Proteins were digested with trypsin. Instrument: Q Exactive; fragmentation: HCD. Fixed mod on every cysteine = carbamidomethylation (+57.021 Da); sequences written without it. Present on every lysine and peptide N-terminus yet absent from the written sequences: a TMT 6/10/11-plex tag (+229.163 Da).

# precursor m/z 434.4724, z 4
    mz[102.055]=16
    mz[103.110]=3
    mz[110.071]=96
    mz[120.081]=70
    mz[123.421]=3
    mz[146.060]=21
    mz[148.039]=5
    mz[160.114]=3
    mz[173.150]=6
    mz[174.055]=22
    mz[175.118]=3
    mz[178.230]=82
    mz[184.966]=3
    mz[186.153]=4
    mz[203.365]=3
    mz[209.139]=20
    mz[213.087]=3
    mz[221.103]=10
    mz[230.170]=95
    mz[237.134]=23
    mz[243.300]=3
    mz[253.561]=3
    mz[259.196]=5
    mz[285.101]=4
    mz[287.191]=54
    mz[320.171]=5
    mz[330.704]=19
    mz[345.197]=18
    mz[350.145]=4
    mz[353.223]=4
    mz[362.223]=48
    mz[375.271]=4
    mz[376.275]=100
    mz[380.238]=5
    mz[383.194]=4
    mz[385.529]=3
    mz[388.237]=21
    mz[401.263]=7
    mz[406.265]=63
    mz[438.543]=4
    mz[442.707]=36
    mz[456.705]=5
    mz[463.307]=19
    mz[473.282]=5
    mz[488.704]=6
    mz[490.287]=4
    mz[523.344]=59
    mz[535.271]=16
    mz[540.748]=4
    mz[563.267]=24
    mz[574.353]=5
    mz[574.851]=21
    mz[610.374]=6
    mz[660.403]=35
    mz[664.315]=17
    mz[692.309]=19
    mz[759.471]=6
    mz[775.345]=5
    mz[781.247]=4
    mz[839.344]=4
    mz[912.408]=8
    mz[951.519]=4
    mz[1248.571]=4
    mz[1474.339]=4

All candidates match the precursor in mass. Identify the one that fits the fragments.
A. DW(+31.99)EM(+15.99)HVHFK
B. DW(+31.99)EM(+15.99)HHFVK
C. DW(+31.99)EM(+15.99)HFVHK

The answer is A.

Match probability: 0.90
Marked peaks: 102.055: imm E, 110.071: imm H, 120.081: imm F, 209.139: internal HV-CO, 230.170: tag ion, 237.134: internal HV, 285.101: internal M(+15.99)H, 330.704: y3^2, 345.197: b1, 376.275: y1, 380.238: y4^2, 488.704: b5^2, 523.344: y2, 535.271: a2, 563.267: b2, 660.403: y3, 664.315: a3, 692.309: b3, 759.471: y4, 775.345: b4-CH4SO, 839.344: b4, 912.408: b5-CH4SO